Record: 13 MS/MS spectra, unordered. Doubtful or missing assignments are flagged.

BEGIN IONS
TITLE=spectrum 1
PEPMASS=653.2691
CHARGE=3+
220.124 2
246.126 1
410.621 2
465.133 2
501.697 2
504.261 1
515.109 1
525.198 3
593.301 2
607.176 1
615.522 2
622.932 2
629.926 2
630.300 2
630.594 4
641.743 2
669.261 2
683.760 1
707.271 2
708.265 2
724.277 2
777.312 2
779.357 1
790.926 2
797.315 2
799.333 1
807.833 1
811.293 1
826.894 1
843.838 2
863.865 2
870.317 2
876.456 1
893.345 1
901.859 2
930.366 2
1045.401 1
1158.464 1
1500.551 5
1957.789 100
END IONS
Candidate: AC[Carbamidomethyl]LISMGYNMGEAEFAR plus a calcium ion in place of two protons (+37.947 Da), site not determined
Certainty: 40%
Peak assignments: y5 at 593.301 | y11 2+ at 641.743 | y12 2+ +M at 707.271 | y13 +S at 1500.551 | y15 2+ +LI at 863.865 | y4-H2O at 504.261 | prec at 1957.789

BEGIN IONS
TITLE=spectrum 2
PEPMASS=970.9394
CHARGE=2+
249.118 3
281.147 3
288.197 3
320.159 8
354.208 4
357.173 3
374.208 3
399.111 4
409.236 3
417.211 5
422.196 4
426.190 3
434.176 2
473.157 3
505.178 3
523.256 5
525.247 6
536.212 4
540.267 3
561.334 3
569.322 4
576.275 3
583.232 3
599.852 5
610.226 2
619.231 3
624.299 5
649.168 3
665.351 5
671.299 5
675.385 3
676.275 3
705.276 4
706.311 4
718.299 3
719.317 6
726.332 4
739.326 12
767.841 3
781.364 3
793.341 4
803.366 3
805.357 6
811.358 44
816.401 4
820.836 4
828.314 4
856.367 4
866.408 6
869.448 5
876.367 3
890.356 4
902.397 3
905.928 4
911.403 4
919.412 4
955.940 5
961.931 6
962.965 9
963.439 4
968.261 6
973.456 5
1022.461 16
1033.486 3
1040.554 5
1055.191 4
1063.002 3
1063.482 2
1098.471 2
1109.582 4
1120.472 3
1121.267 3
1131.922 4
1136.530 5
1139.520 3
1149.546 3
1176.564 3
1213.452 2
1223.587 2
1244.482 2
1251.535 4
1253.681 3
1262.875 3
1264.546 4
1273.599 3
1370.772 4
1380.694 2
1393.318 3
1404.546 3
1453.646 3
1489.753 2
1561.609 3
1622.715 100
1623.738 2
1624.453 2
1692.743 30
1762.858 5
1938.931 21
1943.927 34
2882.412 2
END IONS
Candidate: TFAPN[Deamidated]SSVNPWDTMSSAK
Certainty: 85%
Close rivals: TFAPNSSVN[Deamidated]PWDTMSSAK [10%]
Monoisotopic mass: 1939.8622 Da; Error: +1.1 ppm; Bonds covered: 7 of 17; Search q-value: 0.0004; Order not shown by the fragments: T1-F2, N5-N9, P10-W11, M14-K18
Peak assignments (first sequence): y5 at 523.256 | y6 +T at 624.299 | y7 +D at 739.326 | y9 +PW at 1022.461 | y15 2+ at 811.358 | y16 +A at 1692.743 | b3 +TFA at 320.159 | b4 +P at 417.211 | b9 at 919.412 | y17-H2O 2+ at 911.403 | prec-H2O 2+ at 961.931

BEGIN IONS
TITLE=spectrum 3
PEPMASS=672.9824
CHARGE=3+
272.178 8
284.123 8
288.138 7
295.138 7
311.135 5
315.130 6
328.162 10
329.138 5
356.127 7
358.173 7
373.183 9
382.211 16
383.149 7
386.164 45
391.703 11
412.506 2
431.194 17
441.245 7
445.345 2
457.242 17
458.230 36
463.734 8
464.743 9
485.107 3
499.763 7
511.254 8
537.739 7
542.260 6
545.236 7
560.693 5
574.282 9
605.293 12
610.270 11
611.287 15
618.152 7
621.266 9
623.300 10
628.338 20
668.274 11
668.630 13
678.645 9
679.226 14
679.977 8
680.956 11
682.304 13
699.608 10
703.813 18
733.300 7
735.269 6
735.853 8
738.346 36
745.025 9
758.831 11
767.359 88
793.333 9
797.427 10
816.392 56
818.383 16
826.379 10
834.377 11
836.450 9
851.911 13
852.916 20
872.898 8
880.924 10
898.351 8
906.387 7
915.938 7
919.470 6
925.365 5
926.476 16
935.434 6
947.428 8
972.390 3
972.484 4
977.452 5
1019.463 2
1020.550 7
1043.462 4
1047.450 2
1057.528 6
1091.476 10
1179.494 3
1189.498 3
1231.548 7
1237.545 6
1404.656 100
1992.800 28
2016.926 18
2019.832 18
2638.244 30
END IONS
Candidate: no confident match

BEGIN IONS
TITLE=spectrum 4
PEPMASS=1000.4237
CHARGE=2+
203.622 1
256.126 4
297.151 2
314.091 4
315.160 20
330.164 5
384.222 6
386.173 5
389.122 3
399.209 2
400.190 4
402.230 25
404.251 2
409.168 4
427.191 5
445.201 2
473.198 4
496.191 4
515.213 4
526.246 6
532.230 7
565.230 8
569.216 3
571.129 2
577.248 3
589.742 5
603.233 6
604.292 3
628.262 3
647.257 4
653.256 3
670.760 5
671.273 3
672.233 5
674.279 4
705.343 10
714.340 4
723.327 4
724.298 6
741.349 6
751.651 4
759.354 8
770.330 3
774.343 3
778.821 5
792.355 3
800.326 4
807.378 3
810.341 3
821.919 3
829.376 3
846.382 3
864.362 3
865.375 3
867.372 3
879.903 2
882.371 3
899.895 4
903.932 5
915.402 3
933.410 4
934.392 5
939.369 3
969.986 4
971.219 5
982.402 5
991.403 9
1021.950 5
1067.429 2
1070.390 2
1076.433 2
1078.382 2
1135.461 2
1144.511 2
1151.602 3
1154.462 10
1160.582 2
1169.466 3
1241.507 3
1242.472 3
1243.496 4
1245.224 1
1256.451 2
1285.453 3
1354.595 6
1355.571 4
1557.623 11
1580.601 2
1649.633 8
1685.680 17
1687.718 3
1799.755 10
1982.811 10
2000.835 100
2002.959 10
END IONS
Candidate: NSIEN[Deamidated]SLSSSDC[Carbamidomethyl]TSDPASK
Certainty: 95%
Monoisotopic mass: 1998.8324 Da; Error: +0.2 ppm; Bonds covered: 11 of 18; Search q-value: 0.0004; Order not shown by the fragments: N1-S2, N5-S6, S10-D11, S14-D15, P16-K19
Peak assignments: y4 at 402.230 | y6 +SD at 604.292 | y7 +T at 705.343 | y8 +C[Carbamidomethyl] at 865.375 | y10 +SD at 1067.429 | y11 +S at 1154.462 | y12 +S at 1241.507 | y13 +L at 1354.595 | y15 2+ +N[Deamidated]S at 778.821 | y16 +E at 1685.680 | y17 2+ +I at 899.895 | b7 at 759.354 | b8 +S at 846.382 | b9 +S at 933.410 | b11 +SD at 1135.461 | y4-H2O at 384.222 | y11-NH3 2+ at 569.216 | y18-H2O 2+ at 934.392 | b3-H2O at 297.151 | b4-NH3 at 427.191 | b6-H2O at 628.262 | b7-H2O at 741.349 | b9-H2O at 915.402 | b15-H2O at 1580.601 | prec-H2O 2+ at 991.403 | internal SIE at 330.164

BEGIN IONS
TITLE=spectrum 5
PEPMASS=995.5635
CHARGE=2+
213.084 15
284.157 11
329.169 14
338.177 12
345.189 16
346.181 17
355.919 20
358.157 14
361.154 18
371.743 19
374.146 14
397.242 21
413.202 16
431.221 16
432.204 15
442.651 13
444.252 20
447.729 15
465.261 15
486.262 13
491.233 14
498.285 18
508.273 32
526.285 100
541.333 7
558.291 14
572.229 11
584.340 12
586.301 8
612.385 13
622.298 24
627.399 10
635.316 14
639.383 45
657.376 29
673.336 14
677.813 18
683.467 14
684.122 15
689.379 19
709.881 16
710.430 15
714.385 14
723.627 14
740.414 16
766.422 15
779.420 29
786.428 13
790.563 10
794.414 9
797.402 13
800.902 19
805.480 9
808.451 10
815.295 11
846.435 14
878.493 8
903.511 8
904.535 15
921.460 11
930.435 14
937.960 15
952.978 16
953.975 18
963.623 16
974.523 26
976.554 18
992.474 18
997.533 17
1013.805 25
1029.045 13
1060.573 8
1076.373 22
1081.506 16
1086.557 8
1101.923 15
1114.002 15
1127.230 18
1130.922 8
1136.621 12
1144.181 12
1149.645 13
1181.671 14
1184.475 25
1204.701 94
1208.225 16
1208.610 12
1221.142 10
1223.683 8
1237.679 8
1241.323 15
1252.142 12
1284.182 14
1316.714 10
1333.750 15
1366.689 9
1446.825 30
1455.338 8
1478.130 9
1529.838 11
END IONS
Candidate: TIESILEPVAQQISHLVI
Certainty: 60%
Peak assignments: y11 at 1204.701 | y12 +E at 1333.750 | y13 +L at 1446.825 | b4 at 431.221 | b6 +IL at 657.376 | b7 +E at 786.428 | y12-NH3 at 1316.714 | b4-H2O at 413.202 | b5-H2O at 526.285 | b6-H2O at 639.383

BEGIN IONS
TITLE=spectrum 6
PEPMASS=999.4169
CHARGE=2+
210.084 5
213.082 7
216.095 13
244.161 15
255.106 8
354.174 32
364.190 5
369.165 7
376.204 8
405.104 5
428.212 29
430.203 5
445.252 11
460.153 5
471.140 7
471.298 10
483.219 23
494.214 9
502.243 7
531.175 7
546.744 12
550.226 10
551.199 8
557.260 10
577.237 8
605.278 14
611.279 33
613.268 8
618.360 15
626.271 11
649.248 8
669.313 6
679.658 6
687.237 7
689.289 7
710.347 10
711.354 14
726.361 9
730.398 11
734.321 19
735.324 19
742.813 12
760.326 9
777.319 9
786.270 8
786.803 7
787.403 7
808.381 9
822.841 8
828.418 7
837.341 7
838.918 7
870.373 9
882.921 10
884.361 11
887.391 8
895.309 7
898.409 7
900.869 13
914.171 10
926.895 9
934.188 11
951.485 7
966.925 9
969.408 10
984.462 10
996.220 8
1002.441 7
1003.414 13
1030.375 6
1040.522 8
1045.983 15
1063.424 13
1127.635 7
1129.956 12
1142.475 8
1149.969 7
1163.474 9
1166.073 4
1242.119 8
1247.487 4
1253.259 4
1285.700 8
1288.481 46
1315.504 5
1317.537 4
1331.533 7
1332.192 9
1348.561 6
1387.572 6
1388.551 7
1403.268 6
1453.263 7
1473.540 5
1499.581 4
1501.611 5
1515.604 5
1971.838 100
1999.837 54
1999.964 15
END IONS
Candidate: [Delta:H(2)C(2)]-NNVEQVC[Carbamidomethyl]C[Carbamidomethyl]SFEC[Carbamidomethyl]QAAR
Certainty: 90%
Monoisotopic mass: 1996.8190 Da; Error: +0.1 ppm; Bonds covered: 9 of 15; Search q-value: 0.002; Order not shown by the fragments: N1-N2, C8-F10, Q13-R16
Peak assignments: y4 at 445.252 | y5 +C[Carbamidomethyl] at 605.278 | y6 +E at 734.321 | y10 at 1288.481 | y11 +V at 1387.572 | y12 +Q at 1515.604 | y13 2+ +E at 822.841 | b2 +[Delta:H(2)C(2)]-NN at 255.106 | b3 +V at 354.174 | b4 +E at 483.219 | b5 +Q at 611.279 | b6 +V at 710.347 | b7 +C[Carbamidomethyl] at 870.373 | b10-NH3 at 1247.487

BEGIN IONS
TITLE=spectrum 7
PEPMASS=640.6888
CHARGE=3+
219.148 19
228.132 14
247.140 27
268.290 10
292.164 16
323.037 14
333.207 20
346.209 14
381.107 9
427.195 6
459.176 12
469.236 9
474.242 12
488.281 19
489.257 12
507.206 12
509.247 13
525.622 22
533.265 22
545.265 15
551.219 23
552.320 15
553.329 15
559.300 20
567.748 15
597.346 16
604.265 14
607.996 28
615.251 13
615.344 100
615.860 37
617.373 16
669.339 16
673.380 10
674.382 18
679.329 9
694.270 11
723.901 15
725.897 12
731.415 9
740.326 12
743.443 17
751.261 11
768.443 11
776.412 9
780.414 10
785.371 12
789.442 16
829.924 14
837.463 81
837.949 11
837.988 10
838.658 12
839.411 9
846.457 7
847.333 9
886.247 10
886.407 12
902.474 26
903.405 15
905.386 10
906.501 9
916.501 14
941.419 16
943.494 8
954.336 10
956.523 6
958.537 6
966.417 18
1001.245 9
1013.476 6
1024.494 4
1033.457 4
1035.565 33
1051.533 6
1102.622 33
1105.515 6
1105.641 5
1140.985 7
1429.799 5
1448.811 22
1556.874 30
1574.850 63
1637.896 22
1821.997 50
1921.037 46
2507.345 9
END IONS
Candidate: VFVQTDKPVYKPGQSVK
Certainty: 99%
Monoisotopic mass: 1919.0516 Da; Error: -3.7 ppm; Bonds covered: 10 of 16; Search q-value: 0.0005; Order not shown by the fragments: V1-F2, P8-V9, P12-S15, V16-K17
Peak assignments: y6 at 615.344 | y7 +K at 743.443 | y8 +Y at 906.501 | y10 +PV at 1102.622 | y11 2+ +K at 615.860 | y12 2+ +D at 673.380 | y13 2+ +T at 723.901 | y14 +Q at 1574.850 | y14 3+ at 525.622 | y15 2+ +V at 837.463 | b2 +VF at 247.140 | b3 +V at 346.209 | b15 2+ at 837.949 | y6-H2O at 597.346 | y16-NH3 2+ at 902.474 | a2 at 219.148 | internal PGQSV at 469.236 | internal KPVY at 488.281

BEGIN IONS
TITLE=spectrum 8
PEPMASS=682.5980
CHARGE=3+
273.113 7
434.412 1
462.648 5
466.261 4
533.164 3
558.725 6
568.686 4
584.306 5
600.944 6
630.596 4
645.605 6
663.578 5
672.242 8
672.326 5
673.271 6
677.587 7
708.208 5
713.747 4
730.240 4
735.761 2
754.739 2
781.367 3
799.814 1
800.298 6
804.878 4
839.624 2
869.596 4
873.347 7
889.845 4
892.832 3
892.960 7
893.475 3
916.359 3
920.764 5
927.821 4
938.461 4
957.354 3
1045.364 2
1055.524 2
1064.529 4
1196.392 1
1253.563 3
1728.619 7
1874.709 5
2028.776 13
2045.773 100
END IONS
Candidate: GNEFFC[Carbamidomethyl]EVDEDYIQDK + a calcium ion in place of two protons (+37.947 Da) (site open)
Certainty: 40%
Peak assignments: y6 at 781.367 | y12 2+ at 799.814 | y13 2+ +F at 873.347 | y14 +E at 1874.709 | y13-NH3 at 1728.619 | prec at 2045.773

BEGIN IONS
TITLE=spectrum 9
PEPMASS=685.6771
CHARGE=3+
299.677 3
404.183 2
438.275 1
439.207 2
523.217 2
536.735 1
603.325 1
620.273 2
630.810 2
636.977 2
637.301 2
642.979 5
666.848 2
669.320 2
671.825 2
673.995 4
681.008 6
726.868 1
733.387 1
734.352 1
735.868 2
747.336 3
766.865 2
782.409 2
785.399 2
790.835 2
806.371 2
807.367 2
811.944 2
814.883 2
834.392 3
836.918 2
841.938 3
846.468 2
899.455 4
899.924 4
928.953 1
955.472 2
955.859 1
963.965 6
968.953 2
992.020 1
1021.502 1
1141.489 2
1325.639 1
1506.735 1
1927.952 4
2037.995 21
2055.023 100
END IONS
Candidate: KEDLVFIFWAPENAPLK with a calcium ion in place of two protons (+37.947 Da) (unlocalised)
Certainty: 40%
Peak assignments: y7 at 806.371 | y8 2+ +A at 439.207 | y12 2+ at 735.868 | y13 2+ +V at 785.399 | y14 2+ +L at 841.938 | y15 2+ +D at 899.455 | y16 2+ +E at 963.965 | y16-NH3 2+ at 955.472 | prec at 2055.023

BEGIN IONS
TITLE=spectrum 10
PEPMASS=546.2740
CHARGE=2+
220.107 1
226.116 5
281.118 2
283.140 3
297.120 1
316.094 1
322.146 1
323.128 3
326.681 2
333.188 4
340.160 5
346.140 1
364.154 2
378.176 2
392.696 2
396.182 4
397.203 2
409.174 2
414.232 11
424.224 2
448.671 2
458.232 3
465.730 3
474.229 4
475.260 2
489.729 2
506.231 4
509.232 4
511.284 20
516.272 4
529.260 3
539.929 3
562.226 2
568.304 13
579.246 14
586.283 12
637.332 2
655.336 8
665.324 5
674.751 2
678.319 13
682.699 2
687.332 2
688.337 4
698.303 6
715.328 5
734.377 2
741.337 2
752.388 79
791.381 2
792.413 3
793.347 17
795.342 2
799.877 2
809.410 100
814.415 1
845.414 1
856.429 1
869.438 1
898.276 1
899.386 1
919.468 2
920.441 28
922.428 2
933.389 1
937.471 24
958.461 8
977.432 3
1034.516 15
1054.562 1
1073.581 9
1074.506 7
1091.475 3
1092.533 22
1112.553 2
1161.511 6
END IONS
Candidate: GPQGPPGPAGEK
Certainty: 99%
Monoisotopic mass: 1090.5407 Da; Error: -6.7 ppm; Bonds covered: 6 of 11; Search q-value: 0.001; Order not shown by the fragments: P6-P8, A9-K12
Peak assignments: y7 at 655.336 | y8 +P at 752.388 | y9 +G at 809.410 | y10 +Q at 937.471 | y11 +P at 1034.516 | b3 +GPQ at 283.140 | b4 +G at 340.160 | b8 at 688.337 | y7-H2O at 637.332 | y8-H2O at 734.377 | y10-NH3 at 920.441 | b4-H2O at 322.146 | internal PQ at 226.116 | internal PGPAGE at 509.232

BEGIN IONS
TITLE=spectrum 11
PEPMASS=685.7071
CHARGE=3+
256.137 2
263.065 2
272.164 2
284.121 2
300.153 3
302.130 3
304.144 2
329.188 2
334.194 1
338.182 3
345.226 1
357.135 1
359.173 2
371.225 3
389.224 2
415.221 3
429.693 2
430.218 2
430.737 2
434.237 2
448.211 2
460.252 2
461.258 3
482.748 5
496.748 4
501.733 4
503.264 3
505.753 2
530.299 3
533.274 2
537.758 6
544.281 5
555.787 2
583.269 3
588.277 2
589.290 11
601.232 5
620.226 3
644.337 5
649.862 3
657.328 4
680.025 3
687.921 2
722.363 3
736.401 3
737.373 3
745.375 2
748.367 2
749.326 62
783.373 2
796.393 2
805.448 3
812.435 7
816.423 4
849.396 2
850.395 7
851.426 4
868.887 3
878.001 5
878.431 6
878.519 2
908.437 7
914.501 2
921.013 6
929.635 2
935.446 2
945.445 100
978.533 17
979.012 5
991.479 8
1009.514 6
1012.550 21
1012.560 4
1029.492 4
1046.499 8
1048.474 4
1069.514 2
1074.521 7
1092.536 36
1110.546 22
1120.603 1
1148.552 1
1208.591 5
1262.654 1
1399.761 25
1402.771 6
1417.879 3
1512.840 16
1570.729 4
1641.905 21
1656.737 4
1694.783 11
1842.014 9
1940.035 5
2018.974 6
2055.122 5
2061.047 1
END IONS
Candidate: VDSLQLTGTKPVATPVDWK
Certainty: 99%
Monoisotopic mass: 2054.1048 Da; Error: -2.6 ppm; Bonds covered: 12 of 18; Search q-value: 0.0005; Order not shown by the fragments: G8-K10, P11-V12, P15-V16, D17-K19
Peak assignments: y3 +DWK at 448.211 | y5 +PV at 644.337 | y6 +T at 745.375 | y7 +A at 816.423 | y9 +PV at 1012.550 | y12 2+ +GTK at 649.862 | y13 +T at 1399.761 | y14 +L at 1512.840 | y17 2+ +SLQ at 921.013 | y18 2+ +D at 978.533 | b3 +VDS at 302.130 | b4 +L at 415.221 | y15-NH3 2+ at 812.435 | b3-H2O at 284.121 | prec-NH3 3+ at 680.025 | prec at 2055.122

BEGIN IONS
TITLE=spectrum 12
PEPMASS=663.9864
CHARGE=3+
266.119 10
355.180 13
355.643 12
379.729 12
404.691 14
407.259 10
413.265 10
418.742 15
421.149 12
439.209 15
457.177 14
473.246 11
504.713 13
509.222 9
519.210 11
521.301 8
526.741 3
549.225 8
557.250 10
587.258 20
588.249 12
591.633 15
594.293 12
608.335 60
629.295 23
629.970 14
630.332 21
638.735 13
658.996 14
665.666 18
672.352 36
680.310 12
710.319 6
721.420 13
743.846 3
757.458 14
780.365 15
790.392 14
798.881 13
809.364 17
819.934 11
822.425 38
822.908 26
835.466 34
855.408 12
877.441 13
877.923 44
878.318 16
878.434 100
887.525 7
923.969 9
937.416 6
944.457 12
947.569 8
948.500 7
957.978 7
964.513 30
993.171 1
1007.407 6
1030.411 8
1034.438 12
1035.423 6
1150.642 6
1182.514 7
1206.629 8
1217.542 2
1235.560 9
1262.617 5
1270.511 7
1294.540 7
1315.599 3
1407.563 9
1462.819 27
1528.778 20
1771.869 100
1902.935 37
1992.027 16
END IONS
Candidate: SMQNWHQ[Deamidated]LENLSNFIK
Certainty: 98%
Monoisotopic mass: 1988.9414 Da; Error: -2.0 ppm; Bonds covered: 12 of 15; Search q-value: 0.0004; Order not shown by the fragments: N4-W5, F14-K16
Peak assignments: y3 +FIK at 407.259 | y4 +N at 521.301 | y5 +S at 608.335 | y6 +L at 721.420 | y7 +N at 835.466 | y8 +E at 964.513 | y10 +Q[Deamidated]L at 1206.629 | y11 2+ +H at 672.352 | y13 2+ +NW at 822.425 | y14 +Q at 1771.869 | y15 +M at 1902.935 | b7 2+ at 457.177 | y14-H2O 2+ at 877.441 | y14-NH3 2+ at 877.923 | b8-H2O 2+ at 504.713

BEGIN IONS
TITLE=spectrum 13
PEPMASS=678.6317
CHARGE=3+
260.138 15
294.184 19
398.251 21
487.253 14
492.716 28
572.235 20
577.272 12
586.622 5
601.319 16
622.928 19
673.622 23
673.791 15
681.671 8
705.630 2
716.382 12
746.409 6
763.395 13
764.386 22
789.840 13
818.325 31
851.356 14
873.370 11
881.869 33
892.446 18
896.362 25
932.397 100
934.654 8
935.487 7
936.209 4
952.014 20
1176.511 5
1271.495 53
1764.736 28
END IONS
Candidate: GITWGEDTLMEYLENPK and a calcium ion in place of two protons (+37.947 Da), position not fixed by the fragments
Certainty: 40%
Peak assignments: y4 at 487.253 | y6 +YL at 763.395 | y7 +E at 892.446 | y14 2+ at 881.869 | y15 2+ +T at 932.397 | b11 at 1271.495 | y14-NH3 2+ at 873.370

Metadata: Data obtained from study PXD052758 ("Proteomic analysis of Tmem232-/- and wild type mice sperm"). Organism: Mus musculus. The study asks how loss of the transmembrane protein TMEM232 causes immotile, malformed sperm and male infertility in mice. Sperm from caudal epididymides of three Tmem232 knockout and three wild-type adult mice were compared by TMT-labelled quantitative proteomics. Proteins were cut into peptides with trypsin. Mass spectrometer: timsTOF Pro. These are deconvoluted peaks, so an ion of higher charge, the precursor included, can appear at its 1+ m/z.